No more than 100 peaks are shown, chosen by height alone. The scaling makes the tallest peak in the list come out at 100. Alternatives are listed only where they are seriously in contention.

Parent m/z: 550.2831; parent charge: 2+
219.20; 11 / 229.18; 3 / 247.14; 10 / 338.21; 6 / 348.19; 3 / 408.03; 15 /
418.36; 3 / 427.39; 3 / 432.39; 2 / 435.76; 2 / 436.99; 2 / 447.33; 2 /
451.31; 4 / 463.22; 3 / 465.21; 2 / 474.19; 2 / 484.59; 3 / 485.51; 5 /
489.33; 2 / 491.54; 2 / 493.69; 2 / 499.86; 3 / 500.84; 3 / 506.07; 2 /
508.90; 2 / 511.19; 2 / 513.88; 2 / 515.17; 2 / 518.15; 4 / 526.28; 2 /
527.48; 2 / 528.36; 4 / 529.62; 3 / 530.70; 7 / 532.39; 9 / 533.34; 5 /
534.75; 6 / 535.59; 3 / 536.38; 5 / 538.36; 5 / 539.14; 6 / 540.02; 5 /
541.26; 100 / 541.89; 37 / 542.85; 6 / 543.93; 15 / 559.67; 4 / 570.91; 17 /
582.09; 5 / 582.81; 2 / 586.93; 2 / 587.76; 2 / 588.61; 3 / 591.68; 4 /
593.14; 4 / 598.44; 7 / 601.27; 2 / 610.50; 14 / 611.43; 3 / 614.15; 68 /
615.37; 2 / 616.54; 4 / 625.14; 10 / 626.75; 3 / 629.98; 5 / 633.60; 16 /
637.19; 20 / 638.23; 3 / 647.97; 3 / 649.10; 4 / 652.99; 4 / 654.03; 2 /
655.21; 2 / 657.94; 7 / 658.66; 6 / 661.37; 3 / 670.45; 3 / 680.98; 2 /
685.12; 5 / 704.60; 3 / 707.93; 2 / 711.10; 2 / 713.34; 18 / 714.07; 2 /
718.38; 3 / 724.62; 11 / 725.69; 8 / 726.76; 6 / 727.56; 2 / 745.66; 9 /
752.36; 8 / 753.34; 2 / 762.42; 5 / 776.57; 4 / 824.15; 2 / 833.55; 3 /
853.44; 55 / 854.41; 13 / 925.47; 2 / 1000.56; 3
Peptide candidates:
1. VFTDWIYR 99%
Modifications: none
Calculated mass: 1098.5498 Da
Mass error: +1.7 ppm
Matched intensity: 34%
Bonds covered: 7 of 7
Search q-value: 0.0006
Neutral mass: 1098.552 Da
Cleavage: one end was not made by the enzyme
Assignments: a2 = 219.20; b2-H2O = 229.18; b2 = 247.14; y2 = 338.21; b3 = 348.19; y3 = 451.31; b4 = 463.22; precursor-H2O^2 = 541.26; y4 = 637.19; y4 isotope = 638.23; y5 = 752.36; y5 isotope = 753.34; b6 = 762.42; y6 = 853.44; y6 isotope = 854.41; b7 = 925.47; y7 = 1000.56

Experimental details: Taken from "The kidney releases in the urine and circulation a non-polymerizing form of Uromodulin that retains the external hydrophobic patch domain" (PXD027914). The sample derives from Homo sapiens. The sample: method: Orbitrap Fusion Lumos, trypsin digest, CID. The enzyme used for digestion was trypsin. Fragmentation: CID. Fragment m/z values are accurate only to about 0.5.